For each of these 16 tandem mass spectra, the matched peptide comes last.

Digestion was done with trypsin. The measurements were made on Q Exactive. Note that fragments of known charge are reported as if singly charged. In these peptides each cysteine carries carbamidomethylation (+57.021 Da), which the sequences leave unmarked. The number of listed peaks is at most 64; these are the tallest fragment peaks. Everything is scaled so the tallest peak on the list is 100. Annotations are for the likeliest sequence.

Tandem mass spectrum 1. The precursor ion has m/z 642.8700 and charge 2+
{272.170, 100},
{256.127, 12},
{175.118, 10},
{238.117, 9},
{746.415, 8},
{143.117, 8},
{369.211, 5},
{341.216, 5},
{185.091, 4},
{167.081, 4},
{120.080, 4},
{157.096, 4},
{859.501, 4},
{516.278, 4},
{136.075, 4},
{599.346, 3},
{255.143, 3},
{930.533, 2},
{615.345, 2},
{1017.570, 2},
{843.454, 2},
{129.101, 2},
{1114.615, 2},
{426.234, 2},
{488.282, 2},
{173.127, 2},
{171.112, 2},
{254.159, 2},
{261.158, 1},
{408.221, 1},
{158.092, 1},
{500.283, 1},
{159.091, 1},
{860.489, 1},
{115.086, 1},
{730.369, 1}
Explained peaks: y1 +R = 175.118, y2 +P = 272.170, y4 +ID = 500.283, y5 +V = 599.346, y6 +F = 746.415, y7 +L = 859.501, y8 +A = 930.533, y9 +S = 1017.570, y10 +P = 1114.615, b2 +GL = 171.112, b5 +PSA = 426.234, y1-NH3 = 158.092, y2-H2O = 254.159, y2-NH3 = 255.143, b5-H2O = 408.221, a2 = 143.117, internal-PS-CO = 157.096, internal-PS-H2O = 167.081, internal-PS = 185.091, internal-PSA-H2O = 238.117, internal-PSA = 256.127, internal-LF = 261.158, internal-LPSA = 369.211, internal-PSALF = 516.278, internal-PSALFV = 615.345, imm F = 120.080
Top candidate: GLPSALFVIDPR
Estimated confidence: 99%
Calculated mass: 1283.7238 Da

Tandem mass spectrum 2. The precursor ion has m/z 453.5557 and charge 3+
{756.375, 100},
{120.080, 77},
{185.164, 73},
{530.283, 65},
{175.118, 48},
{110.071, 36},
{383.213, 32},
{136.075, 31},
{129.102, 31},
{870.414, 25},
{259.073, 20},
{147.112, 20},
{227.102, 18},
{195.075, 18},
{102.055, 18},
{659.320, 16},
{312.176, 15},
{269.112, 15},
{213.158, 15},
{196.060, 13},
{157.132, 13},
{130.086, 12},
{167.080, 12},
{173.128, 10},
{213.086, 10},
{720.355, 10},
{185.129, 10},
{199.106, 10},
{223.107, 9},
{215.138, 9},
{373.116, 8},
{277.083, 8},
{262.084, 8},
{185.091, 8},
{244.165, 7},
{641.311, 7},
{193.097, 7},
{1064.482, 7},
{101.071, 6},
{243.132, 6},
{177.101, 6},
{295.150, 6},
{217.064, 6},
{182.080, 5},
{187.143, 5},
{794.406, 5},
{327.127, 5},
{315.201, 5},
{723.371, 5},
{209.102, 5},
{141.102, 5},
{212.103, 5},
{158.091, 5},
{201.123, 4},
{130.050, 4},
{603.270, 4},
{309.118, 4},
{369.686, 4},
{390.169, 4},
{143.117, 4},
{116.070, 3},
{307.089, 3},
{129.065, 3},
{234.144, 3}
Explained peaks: y1 +R = 175.118, y2 +H = 312.176, y3 +A = 383.213, y4 +F = 530.283, y5 +E = 659.320, y6 +P = 756.375, y7 +N = 870.414, b2 +VL = 213.158, y1-NH3 = 158.091, y2-NH3 = 295.150, y5-H2O = 641.311, y6-H2O++ = 369.686, a2 = 185.164, internal-PE-CO = 199.106, internal-AH = 209.102, internal-NP = 212.103, internal-LE-CO = 215.138, internal-PE = 227.102, internal-LE = 243.132, internal-EM(ox)-H2O = 259.073, internal-M(ox)N = 262.084, internal-EM(ox) = 277.083, internal-LEM(ox) = 390.169, imm E = 102.055, imm H = 110.071, imm F = 120.080
Top candidate: VLEM(ox)NPEFAHR
Estimated confidence: 99%
Calculated mass: 1357.6449 Da

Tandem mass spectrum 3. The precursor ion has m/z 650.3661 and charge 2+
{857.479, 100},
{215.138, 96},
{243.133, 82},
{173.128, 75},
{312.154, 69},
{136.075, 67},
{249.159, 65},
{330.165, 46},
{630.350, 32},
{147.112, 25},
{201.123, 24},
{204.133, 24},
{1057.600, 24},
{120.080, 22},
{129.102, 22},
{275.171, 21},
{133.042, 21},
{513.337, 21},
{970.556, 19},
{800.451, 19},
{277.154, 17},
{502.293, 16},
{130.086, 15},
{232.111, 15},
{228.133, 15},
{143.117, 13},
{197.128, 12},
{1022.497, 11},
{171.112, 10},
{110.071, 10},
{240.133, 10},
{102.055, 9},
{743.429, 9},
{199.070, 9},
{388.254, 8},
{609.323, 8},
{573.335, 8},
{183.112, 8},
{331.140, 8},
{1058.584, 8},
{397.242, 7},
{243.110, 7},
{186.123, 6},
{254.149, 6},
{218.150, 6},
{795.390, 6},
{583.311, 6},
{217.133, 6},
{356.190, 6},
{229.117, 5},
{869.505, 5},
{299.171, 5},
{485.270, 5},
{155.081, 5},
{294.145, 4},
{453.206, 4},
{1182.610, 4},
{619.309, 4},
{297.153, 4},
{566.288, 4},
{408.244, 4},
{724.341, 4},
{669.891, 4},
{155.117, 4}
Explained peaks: y1 +K = 147.112, y2 +G = 204.133, y3 +A = 275.171, y4 +L = 388.254, y5 +N = 502.293, y6 +A = 573.335, y7 +G = 630.350, y8 +L = 743.429, y9 +G = 800.451, y10 +G = 857.479, y11 +I = 970.556, y12 +S = 1057.600, b2 +LE = 243.133, b3 +S = 330.165, y1-H2O = 129.102, y1-NH3 = 130.086, y2-H2O = 186.123, y5-NH3 = 485.270, b3-H2O = 312.154, a2 = 215.138, internal-IG-CO = 143.117, internal-IG = 171.112, internal-SI-CO = 173.128, internal-SI-H2O = 183.112, internal-SI = 201.123, internal-NL = 228.133, internal-GAN = 243.110, internal-ANL = 299.171, internal-LGAN = 356.190, imm E = 102.055
Top candidate: LESIGGLGANLAGK
Estimated confidence: 99%
Calculated mass: 1298.7194 Da

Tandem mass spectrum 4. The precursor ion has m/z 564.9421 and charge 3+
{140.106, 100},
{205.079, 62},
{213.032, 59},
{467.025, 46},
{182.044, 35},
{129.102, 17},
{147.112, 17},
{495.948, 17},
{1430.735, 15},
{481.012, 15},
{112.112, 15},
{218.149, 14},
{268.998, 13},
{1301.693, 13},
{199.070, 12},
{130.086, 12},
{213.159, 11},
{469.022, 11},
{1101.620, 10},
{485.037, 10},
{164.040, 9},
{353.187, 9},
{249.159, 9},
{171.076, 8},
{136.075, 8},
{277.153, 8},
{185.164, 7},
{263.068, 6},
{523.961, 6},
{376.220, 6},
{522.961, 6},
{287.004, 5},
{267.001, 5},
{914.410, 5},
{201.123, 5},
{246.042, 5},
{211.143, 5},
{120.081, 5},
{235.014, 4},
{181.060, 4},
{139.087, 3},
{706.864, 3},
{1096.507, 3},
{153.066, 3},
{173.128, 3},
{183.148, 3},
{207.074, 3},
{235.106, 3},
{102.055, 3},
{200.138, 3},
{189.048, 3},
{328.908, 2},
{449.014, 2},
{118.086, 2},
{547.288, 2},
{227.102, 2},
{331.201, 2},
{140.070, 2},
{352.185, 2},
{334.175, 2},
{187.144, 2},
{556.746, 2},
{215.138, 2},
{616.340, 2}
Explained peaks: y1 +K = 147.112, y2 +A = 218.149, y10 = 1101.620, y12 +AE = 1301.693, y13 +E = 1430.735, b2 +DM(ox) = 263.068, y1-H2O = 129.102, y1-NH3 = 130.086, y2-H2O = 200.138, y2-NH3 = 201.123, y13-H2O++ = 706.864, b2-CH4SO = 199.070, imm E = 102.055
Top candidate: DM(ox)EAEIRDAEVTVAK
Estimated confidence: 90%
Calculated mass: 1691.8036 Da

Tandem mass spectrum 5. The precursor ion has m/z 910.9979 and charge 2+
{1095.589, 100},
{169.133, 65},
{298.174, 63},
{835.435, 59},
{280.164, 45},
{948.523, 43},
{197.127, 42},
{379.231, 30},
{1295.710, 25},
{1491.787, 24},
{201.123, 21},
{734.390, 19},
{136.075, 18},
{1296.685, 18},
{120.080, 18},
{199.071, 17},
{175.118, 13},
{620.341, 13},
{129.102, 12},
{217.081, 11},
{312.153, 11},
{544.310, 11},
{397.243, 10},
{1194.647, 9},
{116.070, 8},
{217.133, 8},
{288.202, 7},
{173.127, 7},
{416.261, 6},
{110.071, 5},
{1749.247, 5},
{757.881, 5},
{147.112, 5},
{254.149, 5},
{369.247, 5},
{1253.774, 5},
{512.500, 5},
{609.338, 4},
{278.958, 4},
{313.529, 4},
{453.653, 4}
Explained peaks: y1 +R = 175.118, y2 +I = 288.202, y3 +Q = 416.261, y5 +GF = 620.341, y6 +N = 734.390, y7 +T = 835.435, y8 +L = 948.523, y9 +F = 1095.589, y10 +V = 1194.647, y11 +T = 1295.710, b2 +ES = 217.081, b2-H2O = 199.071, b3-H2O = 312.153, internal-PV-CO = 169.133, internal-SI-CO = 173.127, internal-PV = 197.127, internal-SI = 201.123, internal-SIP-H2O = 280.164, internal-SIP = 298.174, internal-SIPV = 397.243, internal-PVTVF = 544.310, imm F = 120.080
Top candidate: ESIPVTVFLTNGFQIR
Estimated confidence: 99%
Calculated mass: 1819.9832 Da

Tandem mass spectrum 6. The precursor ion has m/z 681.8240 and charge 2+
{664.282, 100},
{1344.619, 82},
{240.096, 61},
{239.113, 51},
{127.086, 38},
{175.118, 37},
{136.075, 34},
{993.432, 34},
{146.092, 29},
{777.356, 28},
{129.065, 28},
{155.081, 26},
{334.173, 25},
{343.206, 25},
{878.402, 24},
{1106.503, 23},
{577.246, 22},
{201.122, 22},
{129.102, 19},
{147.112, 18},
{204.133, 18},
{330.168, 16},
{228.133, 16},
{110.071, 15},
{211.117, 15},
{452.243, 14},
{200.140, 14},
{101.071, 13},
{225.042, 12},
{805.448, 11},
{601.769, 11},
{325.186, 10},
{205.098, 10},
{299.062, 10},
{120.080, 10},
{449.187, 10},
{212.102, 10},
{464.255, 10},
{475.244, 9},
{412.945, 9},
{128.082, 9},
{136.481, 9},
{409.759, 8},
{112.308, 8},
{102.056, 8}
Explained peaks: y1 +R = 175.118, y3 +NC = 449.187, y4 +Q = 577.246, y5 +S = 664.282, y6 +L = 777.356, y7 +T = 878.402, y8 +D = 993.432, y9 +I = 1106.503, b2-H2O = 239.113, b2-NH3 = 240.096, a1 = 101.071
Top candidate: QQIDTLSQNCR
Estimated confidence: 99%
Calculated mass: 1361.6358 Da

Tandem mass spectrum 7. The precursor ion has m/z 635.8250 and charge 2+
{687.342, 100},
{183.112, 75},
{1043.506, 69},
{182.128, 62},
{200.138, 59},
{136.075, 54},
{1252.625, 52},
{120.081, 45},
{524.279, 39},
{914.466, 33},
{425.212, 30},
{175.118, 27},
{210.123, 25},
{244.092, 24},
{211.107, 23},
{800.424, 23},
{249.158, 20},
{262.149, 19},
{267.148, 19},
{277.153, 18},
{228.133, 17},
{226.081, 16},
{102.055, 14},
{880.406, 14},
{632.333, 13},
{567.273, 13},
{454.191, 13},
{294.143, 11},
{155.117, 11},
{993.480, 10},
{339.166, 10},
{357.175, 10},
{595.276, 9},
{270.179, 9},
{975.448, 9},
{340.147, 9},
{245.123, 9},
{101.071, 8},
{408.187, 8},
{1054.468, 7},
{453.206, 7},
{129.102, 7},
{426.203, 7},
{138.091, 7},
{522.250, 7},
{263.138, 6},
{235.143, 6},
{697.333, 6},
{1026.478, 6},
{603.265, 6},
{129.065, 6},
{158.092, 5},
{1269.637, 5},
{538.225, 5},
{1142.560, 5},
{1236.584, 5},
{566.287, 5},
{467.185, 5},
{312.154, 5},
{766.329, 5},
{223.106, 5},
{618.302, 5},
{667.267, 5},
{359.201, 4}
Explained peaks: y1 +R = 175.118, y2 +S = 262.149, y3 +Y = 425.212, y4 +V = 524.279, y5 +Y = 687.342, y6 +I = 800.424, y7 +N = 914.466, y8 +E = 1043.506, b2 +QV = 228.133, b3 +E = 357.175, y1-NH3 = 158.092, y2-NH3 = 245.123, y3-NH3 = 408.187, y8-NH3 = 1026.478, b2-H2O = 210.123, b2-NH3 = 211.107, b3-H2O = 339.166, b3-NH3 = 340.147, b4-H2O = 453.206, b4-NH3 = 454.191, b5-H2O = 566.287, b5-NH3 = 567.273, a1 = 101.071, a2 = 200.138, internal-EN-H2O = 226.081, internal-YV-CO = 235.143, internal-EN = 244.092, internal-IY-CO = 249.158, internal-YV = 263.138, internal-IY = 277.153, internal-YVY = 426.203, imm E = 102.055, imm Y = 136.075
Top candidate: QVENIYVYSR
Estimated confidence: 99%
Calculated mass: 1269.6354 Da

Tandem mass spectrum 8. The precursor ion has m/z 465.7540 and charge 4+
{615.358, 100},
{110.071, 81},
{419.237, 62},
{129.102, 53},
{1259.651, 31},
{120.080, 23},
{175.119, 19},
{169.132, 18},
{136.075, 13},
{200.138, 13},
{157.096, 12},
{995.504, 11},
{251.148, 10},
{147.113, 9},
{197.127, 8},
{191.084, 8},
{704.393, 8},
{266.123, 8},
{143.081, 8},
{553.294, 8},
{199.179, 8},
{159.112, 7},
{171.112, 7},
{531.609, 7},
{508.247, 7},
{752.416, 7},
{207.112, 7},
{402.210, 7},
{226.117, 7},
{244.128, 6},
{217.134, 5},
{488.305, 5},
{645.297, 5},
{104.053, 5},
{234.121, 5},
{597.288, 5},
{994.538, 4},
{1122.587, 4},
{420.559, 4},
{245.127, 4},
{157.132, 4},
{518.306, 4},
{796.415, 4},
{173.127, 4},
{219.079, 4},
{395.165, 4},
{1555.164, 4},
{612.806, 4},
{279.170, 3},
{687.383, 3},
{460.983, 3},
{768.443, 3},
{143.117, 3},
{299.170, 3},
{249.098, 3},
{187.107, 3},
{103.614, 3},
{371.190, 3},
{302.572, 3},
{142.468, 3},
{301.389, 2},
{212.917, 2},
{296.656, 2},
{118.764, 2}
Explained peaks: y1 +R = 175.119, y3 +PF = 419.237, y4 +V = 518.306, y5 +P = 615.358, y6 +H = 752.416, y8 +EL = 994.538, y9 +Q = 1122.587, y10 +H = 1259.651, y10+++ = 420.559, b2 +LG = 171.112, b9 = 995.504, y3-NH3 = 402.210, y4-NH3++ = 251.148, y9-NH3++ = 553.294, a2 = 143.117, internal-GV-CO = 129.102, internal-GV = 157.096, internal-VS-CO = 159.112, internal-PV-CO = 169.132, internal-VS = 187.107, internal-SM-CO = 191.084, internal-PV = 197.127, internal-PF-CO = 217.134, internal-SM = 219.079, internal-GVS-H2O = 226.117, internal-GVS = 244.128, internal-PF = 245.127, internal-HQ = 266.123, internal-QEL = 371.190, internal-HQE = 395.165, internal-IHQE = 508.247, imm M = 104.053, imm H = 110.071, imm F = 120.080
Top candidate: LGVSMIHQELHPVPFR
Estimated confidence: 99%
Calculated mass: 1858.9876 Da

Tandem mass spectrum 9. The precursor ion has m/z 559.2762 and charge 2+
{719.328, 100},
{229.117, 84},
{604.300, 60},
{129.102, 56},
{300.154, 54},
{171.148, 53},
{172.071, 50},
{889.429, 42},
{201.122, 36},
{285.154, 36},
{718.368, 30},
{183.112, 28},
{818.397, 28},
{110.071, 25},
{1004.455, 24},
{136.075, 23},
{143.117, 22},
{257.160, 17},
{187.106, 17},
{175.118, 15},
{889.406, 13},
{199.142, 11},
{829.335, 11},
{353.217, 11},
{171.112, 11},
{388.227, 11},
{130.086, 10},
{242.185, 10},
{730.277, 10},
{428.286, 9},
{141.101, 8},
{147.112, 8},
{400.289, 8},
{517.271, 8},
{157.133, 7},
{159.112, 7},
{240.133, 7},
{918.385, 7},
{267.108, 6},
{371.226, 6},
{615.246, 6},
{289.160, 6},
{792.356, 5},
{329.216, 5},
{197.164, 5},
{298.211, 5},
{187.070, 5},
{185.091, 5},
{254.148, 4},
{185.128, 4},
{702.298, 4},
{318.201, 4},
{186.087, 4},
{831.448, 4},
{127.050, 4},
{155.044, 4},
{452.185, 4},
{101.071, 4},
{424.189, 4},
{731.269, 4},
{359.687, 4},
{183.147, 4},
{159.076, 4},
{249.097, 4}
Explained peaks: y1 +R = 175.118, y2 +N = 289.160, y3 +V = 388.227, y4 +E = 517.271, y5 +S = 604.300, y6 +D = 719.328, y7 +V = 818.397, y8 +A = 889.429, y9 +D = 1004.455, b2 +LD = 229.117, b3 +A = 300.154, y6-NH3 = 702.298, a2 = 201.122, internal-AV-CO = 143.117, internal-DA-CO = 159.076, internal-AV = 171.112, internal-DA = 187.070
Top candidate: LDAVDSEVNR
Estimated confidence: 99%
Calculated mass: 1116.5411 Da

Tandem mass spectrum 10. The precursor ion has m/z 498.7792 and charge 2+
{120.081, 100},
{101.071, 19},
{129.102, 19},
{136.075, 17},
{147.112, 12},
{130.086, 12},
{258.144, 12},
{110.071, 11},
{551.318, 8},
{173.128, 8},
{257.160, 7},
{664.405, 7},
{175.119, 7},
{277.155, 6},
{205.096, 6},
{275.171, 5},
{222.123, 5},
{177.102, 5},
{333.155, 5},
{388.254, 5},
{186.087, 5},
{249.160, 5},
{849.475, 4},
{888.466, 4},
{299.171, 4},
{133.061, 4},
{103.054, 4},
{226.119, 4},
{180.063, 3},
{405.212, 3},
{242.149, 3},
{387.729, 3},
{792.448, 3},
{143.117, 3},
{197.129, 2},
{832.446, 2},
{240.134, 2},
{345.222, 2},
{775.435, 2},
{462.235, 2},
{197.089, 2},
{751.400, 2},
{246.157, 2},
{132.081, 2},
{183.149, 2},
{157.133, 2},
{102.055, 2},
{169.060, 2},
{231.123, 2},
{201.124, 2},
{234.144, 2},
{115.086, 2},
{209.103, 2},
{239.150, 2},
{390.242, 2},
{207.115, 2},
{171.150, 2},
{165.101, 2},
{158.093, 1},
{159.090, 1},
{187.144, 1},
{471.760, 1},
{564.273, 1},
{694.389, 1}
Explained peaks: y1 +K = 147.112, y2 +Q = 275.171, y3 +L = 388.254, y4 +Y = 551.318, y5 +L = 664.405, y7 +GQ = 849.475, b2 +FG = 205.096, b3 +Q = 333.155, y1-H2O = 129.102, y1-NH3 = 130.086, y2-H2O = 257.160, y2-NH3 = 258.144, y6-NH3 = 775.435, a2 = 177.102, internal-GQ-CO = 158.093, internal-GQ = 186.087, internal-QL = 242.149, internal-LY-CO = 249.160, internal-LY = 277.155, internal-GQL = 299.171, internal-QLY = 405.212, internal-GQLY = 462.235, imm Q = 101.071, imm F = 120.081, imm Y = 136.075
Top candidate: FGQLYLQK
Estimated confidence: 99%
Calculated mass: 995.5440 Da

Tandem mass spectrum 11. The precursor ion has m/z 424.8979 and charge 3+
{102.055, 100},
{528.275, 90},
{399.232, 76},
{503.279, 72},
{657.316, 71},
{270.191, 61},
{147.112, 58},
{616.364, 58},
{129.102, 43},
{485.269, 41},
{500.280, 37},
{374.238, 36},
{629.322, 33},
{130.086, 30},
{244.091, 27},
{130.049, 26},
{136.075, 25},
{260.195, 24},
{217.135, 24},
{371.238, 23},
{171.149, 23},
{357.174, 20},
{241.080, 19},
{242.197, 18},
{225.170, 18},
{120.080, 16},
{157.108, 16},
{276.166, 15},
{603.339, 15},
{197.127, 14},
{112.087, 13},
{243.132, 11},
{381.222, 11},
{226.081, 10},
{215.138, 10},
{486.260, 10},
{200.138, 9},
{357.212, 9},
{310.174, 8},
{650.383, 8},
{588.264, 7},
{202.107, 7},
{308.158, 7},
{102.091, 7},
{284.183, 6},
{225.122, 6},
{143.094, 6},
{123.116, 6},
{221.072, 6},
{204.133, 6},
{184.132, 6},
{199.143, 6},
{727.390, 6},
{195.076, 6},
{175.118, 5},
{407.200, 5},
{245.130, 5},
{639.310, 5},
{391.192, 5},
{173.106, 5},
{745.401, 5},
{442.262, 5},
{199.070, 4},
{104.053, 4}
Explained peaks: y1 +K = 147.112, y2 +L = 260.195, y3 +N = 374.238, y4 +E = 503.279, y5 +L = 616.364, y6 +E = 745.401, b2 +RL = 270.191, b3 +E = 399.232, b4 +E = 528.275, b5 +E = 657.316, y1-H2O = 129.102, y1-NH3 = 130.086, y3-NH3 = 357.212, y4-H2O = 485.269, y6-H2O = 727.390, b3-H2O = 381.222, b5-H2O = 639.310, a2 = 242.197, a3 = 371.238, a4 = 500.280, a5 = 629.322, internal-LE-CO = 215.138, internal-LE-H2O = 225.122, internal-EN-H2O = 226.081, internal-LE = 243.132, internal-EN = 244.091, internal-LEN = 357.174, imm E = 102.055, imm R-NH3 = 112.087
Top candidate: RLEEELENLK
Estimated confidence: 99%
Calculated mass: 1271.6721 Da

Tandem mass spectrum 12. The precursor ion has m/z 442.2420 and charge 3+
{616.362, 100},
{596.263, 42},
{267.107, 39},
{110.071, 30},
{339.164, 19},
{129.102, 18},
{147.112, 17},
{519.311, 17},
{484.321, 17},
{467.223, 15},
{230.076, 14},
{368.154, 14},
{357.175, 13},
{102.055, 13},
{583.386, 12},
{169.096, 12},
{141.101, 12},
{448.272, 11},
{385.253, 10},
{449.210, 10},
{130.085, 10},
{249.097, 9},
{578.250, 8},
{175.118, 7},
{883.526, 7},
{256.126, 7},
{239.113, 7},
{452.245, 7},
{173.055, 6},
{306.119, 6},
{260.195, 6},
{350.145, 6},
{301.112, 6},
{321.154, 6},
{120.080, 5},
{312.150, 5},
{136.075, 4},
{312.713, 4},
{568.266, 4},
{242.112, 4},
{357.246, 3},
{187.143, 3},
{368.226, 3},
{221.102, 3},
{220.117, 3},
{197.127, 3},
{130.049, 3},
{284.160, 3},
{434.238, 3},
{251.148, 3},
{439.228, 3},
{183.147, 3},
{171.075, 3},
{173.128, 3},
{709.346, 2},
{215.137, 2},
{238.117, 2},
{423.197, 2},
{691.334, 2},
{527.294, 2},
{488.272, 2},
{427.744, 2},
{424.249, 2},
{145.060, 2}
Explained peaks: y1 +K = 147.112, y2 +I = 260.195, y4 +ST = 448.272, y5 +A = 519.311, y6 +P = 616.362, b2 +HE = 267.107, b3 +T = 368.154, b4 +V = 467.223, b5 +E = 596.263, b6 +L = 709.346, y1-H2O = 129.102, y1-NH3 = 130.085, b2-H2O = 249.097, b3-H2O = 350.145, b4-H2O = 449.210, b5-H2O = 578.250, b6-H2O = 691.334, a2 = 239.113, a4 = 439.228, a5 = 568.266, internal-PA-CO = 141.101, internal-PA = 169.096, internal-TI-CO = 187.143, internal-TI-H2O = 197.127, internal-TI = 215.137, internal-PAS-H2O = 238.117, internal-PAS = 256.126, internal-PAST = 357.175, imm E = 102.055, imm H = 110.071
Top candidate: HETVELPASTIK
Estimated confidence: 99%
Calculated mass: 1323.7034 Da

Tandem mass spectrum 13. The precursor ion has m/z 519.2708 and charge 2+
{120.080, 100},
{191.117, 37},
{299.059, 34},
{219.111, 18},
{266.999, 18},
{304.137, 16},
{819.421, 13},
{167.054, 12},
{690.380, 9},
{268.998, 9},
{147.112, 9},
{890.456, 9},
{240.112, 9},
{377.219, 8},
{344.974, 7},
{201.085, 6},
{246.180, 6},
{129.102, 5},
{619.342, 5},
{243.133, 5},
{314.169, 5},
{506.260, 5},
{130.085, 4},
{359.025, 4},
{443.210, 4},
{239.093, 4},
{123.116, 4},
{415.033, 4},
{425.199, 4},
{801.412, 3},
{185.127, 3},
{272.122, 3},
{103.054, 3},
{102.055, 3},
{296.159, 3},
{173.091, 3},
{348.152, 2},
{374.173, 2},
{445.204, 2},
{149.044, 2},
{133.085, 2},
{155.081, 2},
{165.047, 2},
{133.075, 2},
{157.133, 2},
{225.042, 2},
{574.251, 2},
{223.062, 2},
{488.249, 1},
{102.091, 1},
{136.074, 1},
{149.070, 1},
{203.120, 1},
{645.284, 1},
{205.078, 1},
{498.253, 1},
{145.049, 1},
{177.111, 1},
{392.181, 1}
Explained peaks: y1 +K = 147.112, y2 +V = 246.180, y3 +M = 377.219, y4 +E = 506.260, y5 +L = 619.342, y6 +A = 690.380, y7 +E = 819.421, y8 +A = 890.456, b2 +FA = 219.111, b3 +E = 348.152, y1-H2O = 129.102, y1-NH3 = 130.085, y4-H2O = 488.249, y7-H2O = 801.412, a2 = 191.117, internal-AL-CO = 157.133, internal-AE-CO = 173.091, internal-AL = 185.127, internal-AE = 201.085, internal-LE = 243.133, internal-AEA = 272.122, internal-EAL-H2O = 296.159, internal-EAL = 314.169, internal-LEM = 374.173, internal-EALE = 443.210, imm E = 102.055, imm F = 120.080
Top candidate: FAEALEMVK
Estimated confidence: 99%
Calculated mass: 1036.5263 Da

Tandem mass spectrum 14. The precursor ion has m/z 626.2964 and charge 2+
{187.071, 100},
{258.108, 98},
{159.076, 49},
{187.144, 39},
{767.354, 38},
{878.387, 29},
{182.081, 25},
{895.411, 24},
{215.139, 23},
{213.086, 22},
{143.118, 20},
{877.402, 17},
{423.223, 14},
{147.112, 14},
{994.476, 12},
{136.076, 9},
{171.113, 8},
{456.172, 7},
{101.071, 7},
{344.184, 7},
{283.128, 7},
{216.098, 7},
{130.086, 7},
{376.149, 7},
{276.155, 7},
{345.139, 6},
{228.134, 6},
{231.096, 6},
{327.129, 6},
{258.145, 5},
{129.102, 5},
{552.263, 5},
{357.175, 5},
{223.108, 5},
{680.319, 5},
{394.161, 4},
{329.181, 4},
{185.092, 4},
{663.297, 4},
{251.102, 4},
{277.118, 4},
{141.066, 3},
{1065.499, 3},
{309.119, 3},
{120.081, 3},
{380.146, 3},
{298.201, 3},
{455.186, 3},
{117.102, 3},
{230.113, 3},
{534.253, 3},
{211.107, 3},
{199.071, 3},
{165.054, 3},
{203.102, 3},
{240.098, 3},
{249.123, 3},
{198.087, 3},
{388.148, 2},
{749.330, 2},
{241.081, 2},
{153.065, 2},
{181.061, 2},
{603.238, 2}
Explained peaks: y1 +K = 147.112, y2 +E = 276.155, y3 +F = 423.223, y4 +E = 552.263, y5 +Q = 680.319, y6 +S = 767.354, y7 +Q = 895.411, y8 +V = 994.476, b2 +DA = 187.071, b3 +A = 258.108, b4 +V = 357.175, y1-H2O = 129.102, y1-NH3 = 130.086, y2-H2O = 258.145, y4-H2O = 534.253, y5-NH3 = 663.297, y7-H2O = 877.402, y7-NH3 = 878.387, b3-H2O = 240.098, a2 = 159.076, a3 = 230.113, a4 = 329.181, internal-AV-CO = 143.118, internal-AV = 171.113, internal-QS-H2O = 198.087, internal-QS = 216.098, internal-VQ = 228.134, internal-EF-CO = 249.123, internal-EF = 277.118, internal-SQE-H2O = 327.129, internal-SQE = 345.139, imm Q = 101.071, imm F = 120.081
Top candidate: DAAVQSQEFEK
Estimated confidence: 99%
Calculated mass: 1250.5779 Da

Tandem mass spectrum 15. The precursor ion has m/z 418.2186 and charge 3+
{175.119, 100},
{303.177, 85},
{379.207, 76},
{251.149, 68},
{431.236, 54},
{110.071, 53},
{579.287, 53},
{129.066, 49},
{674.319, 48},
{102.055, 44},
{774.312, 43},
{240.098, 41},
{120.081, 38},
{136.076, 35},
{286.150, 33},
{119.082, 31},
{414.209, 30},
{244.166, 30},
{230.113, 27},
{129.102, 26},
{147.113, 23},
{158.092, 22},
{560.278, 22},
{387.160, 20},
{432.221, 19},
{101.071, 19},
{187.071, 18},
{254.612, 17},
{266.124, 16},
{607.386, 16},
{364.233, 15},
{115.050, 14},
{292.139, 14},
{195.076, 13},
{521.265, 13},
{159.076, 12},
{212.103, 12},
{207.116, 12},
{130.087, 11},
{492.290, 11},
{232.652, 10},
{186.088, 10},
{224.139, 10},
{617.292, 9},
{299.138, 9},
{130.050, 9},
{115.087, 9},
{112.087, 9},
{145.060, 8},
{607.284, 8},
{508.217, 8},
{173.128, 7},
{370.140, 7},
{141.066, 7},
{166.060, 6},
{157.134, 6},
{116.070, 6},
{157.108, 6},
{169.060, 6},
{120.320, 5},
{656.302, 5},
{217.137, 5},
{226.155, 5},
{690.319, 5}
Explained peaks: y1 +R = 175.119, y2 +Q = 303.177, y3 +Q = 431.236, y4 +E = 560.278, y5 +G = 617.292, y6 +G = 674.319, b2 +LH = 251.149, b3 +Q = 379.207, b4 +L = 492.290, y1-H2O = 157.108, y1-NH3 = 158.092, y2-NH3 = 286.150, y3-NH3 = 414.209, y6-H2O = 656.302, internal-GG = 115.050, internal-SG = 145.060, internal-GE-CO = 159.076, internal-GE-H2O = 169.060, internal-GE = 187.071, internal-HQ = 266.124, imm Q = 101.071, imm E = 102.055, imm H = 110.071, imm R-NH3 = 112.087
Top candidate: LHQLSGGEQQR
Estimated confidence: 99%
Calculated mass: 1251.6320 Da

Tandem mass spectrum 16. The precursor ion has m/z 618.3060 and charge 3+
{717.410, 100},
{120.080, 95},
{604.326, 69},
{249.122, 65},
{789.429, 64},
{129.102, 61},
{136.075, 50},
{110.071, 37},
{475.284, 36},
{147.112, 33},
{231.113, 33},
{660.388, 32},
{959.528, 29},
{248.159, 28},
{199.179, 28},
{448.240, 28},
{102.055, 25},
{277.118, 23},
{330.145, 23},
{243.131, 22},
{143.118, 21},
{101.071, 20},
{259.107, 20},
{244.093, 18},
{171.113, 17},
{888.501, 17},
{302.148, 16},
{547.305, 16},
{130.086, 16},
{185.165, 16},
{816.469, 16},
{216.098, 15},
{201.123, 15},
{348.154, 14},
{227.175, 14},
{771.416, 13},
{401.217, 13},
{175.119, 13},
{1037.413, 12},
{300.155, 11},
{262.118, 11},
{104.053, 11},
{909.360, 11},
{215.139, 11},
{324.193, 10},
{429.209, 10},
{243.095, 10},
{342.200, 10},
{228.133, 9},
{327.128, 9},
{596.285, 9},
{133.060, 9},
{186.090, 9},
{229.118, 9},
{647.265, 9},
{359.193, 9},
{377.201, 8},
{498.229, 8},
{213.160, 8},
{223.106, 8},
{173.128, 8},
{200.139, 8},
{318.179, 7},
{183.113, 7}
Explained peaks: y1 +K = 147.112, y4 +TNL = 475.284, y5 +E = 604.326, y6 +I = 717.410, y7 +V = 816.469, b5 = 647.265, b7 +FD = 909.360, b8 +Q = 1037.413, y1-H2O = 129.102, y1-NH3 = 130.086, b3-H2O++ = 186.090, internal-VIE-H2O = 324.193, internal-VIE = 342.200, imm Q = 101.071, imm E = 102.055, imm M = 104.053, imm F = 120.080
Top candidate: MKEEEFDQVIETNLK
Estimated confidence: 99%
Calculated mass: 1851.8924 Da